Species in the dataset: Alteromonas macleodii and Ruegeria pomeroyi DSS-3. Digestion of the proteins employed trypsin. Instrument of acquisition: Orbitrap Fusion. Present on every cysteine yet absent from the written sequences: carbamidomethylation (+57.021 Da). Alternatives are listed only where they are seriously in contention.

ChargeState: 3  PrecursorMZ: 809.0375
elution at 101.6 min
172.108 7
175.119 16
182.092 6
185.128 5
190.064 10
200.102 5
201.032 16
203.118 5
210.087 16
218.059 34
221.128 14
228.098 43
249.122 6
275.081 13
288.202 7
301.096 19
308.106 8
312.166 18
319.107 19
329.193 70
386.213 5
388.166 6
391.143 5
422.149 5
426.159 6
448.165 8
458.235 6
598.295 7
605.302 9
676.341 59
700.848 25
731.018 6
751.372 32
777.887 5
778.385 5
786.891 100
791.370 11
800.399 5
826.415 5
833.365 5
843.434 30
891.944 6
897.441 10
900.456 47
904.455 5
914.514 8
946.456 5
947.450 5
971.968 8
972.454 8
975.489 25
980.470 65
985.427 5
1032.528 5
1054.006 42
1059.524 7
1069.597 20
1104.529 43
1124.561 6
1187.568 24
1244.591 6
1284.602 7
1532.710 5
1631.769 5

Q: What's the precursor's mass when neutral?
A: By the relation M = (m/z − 1.00728) × 3, M is 2424.091 Da.

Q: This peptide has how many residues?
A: Residues: 22.

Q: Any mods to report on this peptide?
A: Modifications to report: none.

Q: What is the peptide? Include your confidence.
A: GCTFCNIATGRPDALDAFEPGR, 0.99

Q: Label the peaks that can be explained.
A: {"175.119": "y1", "329.193": "y3", "458.235": "y4", "605.302": "y5", "676.341": "y6", "791.370": "y7", "904.455": "y8", "975.489": "y9", "1187.568": "y11", "700.848": "y13 2+", "751.372": "y14 2+", "786.891": "y15 2+", "843.434": "y16 2+", "900.456": "y17 2+", "980.470": "y18 2+", "1054.006": "y19 2+", "1104.529": "y20 2+", "218.059": "b2", "319.107": "b3", "312.166": "y3-NH3", "777.887": "y15-H2O 2+", "778.385": "y15-NH3 2+", "891.944": "y17-NH3 2+", "301.096": "b3-H2O", "448.165": "b4-H2O", "190.064": "a2", "185.128": "IA internal", "221.128": "TF-CO internal", "249.122": "TF internal", "275.081": "CN internal", "308.106": "FC internal", "386.213": "ATGR internal", "388.166": "CNI internal", "422.149": "FCN internal"}